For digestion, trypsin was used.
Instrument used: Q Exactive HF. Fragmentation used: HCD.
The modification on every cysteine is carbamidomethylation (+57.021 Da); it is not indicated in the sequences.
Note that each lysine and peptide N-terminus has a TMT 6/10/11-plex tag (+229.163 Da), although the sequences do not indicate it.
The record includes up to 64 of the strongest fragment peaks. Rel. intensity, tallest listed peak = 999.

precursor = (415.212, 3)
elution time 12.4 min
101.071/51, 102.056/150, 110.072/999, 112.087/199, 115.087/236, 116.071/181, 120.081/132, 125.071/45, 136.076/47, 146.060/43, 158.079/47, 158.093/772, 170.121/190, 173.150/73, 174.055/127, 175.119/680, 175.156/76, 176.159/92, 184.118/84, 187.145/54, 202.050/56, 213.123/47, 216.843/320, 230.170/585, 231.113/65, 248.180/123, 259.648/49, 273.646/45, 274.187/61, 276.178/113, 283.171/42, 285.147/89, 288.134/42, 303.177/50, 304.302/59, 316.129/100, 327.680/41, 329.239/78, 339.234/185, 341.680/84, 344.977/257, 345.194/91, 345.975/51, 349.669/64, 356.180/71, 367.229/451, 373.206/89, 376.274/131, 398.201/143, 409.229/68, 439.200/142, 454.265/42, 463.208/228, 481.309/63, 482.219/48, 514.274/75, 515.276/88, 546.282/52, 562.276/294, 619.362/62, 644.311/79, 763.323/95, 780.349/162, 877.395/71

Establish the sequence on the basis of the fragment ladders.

The precursor ion at m/z 415.212 carries charge 3+, so its neutral mass is 1242.614 Da.

With water plus a proton (19.018) as the starting point, the y ladder from the C-terminus reads:
y1 175.119: +156.101 = R
y2 303.177: +128.058 = Q
y3 463.208: +160.031 = C(+57.02)
y4 562.276: +99.068 = V
y(n) 780.349: +218.073 = possibly A + M(+15.99), or M + S
y(n) 877.395: +97.046 = P
Intact peptide (MH+) less the final y ion: 366.23 = H with the terminal +229.16

Combined: HP[218.073 Da]VCQR. These steps give only the mass of each gap.

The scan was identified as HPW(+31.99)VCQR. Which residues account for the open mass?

The gap of 218.073 is W(+31.99), calculated 218.069.
Calculated mass 1242.613 Da; observed 1242.614 Da.

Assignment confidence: very likely
Fragment ions:
imm(H): 110.07
y1-NH3: 158.09
y1: 175.12
cleaved tag: 230.17
b1: 367.23
y4: 562.28
y3: 463.21
imm(R-NH3): 112.09
a1: 339.23
y5: 780.35
y6++: 439.20
int(PW(+31.99)): 316.13
y5-NH3: 763.32
b1++: 184.12
b3++: 341.68
y6: 877.40
imm(Q): 101.07
y2: 303.18
int(PW(+31.99)-CO): 288.13